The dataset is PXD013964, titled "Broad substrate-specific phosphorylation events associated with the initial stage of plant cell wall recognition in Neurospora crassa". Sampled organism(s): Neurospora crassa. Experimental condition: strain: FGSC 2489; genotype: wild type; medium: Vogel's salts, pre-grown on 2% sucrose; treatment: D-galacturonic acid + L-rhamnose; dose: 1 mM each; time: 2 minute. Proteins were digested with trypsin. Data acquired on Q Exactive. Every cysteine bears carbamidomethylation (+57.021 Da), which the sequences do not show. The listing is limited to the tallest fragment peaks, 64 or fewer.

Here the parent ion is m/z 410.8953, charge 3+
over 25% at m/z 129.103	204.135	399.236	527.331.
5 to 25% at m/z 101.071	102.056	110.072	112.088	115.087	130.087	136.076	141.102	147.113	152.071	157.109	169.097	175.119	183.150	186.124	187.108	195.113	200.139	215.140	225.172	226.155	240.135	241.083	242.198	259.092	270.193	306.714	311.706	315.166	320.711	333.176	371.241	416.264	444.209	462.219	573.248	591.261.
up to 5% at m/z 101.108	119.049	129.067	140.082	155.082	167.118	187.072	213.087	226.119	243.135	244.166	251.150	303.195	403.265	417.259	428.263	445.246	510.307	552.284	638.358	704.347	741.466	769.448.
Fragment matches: 101.108: imm K | 102.056: imm E | 112.088: imm R-NH3 | 129.103: y1-H2O | 130.087: y1-NH3 | 147.113: y1 | 186.124: y2-H2O | 187.072: internal EG | 187.108: y2-NH3 | 204.135: y2 | 215.140: internal IE-CO | 241.083: internal EE-H2O | 242.198: a2 | 243.135: internal IE | 259.092: internal EE | 270.193: b2 | 311.706: b5-H2O++ | 315.166: y3-H2O | 320.711: b5++ | 333.176: y3 | 371.241: a3 | 399.236: b3 | 444.209: y4-H2O | 462.219: y4 | 510.307: b4-NH3 | 527.331: b4 | 573.248: y5-H2O | 591.261: y5 | 704.347: y6
Plausible peptides:
- RIEKLEEEGK [0.99]
Modifications: none
Precursor mass error: +2.0 ppm
Explained intensity: 67%
Bonds covered: 8 of 9
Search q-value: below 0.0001
Protein: Eukaryotic translation initiation factor 5A (tif-51, P38672)
Residues the ladder does not order: R1-I2